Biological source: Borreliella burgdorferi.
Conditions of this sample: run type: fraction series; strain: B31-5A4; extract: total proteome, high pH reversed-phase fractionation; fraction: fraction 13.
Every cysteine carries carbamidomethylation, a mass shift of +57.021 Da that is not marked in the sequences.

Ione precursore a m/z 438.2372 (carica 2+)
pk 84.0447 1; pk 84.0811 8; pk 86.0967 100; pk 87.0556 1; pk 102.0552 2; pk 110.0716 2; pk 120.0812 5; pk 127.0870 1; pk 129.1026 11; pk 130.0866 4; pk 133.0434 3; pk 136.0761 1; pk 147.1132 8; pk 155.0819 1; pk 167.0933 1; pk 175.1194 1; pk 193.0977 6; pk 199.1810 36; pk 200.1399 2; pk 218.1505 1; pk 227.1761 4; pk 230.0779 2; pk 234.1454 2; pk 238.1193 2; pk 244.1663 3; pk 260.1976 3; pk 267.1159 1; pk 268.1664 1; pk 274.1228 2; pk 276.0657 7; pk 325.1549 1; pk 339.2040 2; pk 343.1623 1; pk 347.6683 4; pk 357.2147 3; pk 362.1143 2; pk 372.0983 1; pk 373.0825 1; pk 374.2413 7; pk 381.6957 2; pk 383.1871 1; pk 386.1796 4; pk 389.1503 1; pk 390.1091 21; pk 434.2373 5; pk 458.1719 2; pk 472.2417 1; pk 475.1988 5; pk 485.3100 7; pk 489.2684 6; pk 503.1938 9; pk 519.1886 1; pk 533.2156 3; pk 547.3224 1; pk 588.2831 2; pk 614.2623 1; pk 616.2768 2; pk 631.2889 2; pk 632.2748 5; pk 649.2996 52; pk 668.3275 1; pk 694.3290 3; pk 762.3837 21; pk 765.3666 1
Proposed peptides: {"IICDNLK": "high, 99%"}
Modifications: only the fixed ones
Error: +1.8 ppm
Explained intensity: 80%
Cleavages seen: 6 of 6
Measured neutral mass: 874.460 Da
Peak annotations:
147.1132 y(1)
260.1976 y(2)
374.2413 y(3)
489.2684 y(4)
649.2996 y(5)
325.1549 y(5) 2+
762.3837 y(6)
381.6957 y(6) 2+
227.1761 b(2)
616.2768 b(5)
129.1026 y(1)-H2O
130.0866 y(1)-NH3
357.2147 y(3)-NH3
472.2417 y(4)-NH3
631.2889 y(5)-H2O
632.2748 y(5)-NH3
199.1810 a(2)
588.2831 a(5)
230.0779 int DN
274.1228 int IC
276.0657 int CD
343.1623 int DNL
389.1503 int ICD
390.1091 int CDN
503.1938 int ICDN
84.0811 immonium K-NH3
86.0967 immonium L/I
87.0556 immonium N
133.0434 immonium C(cam)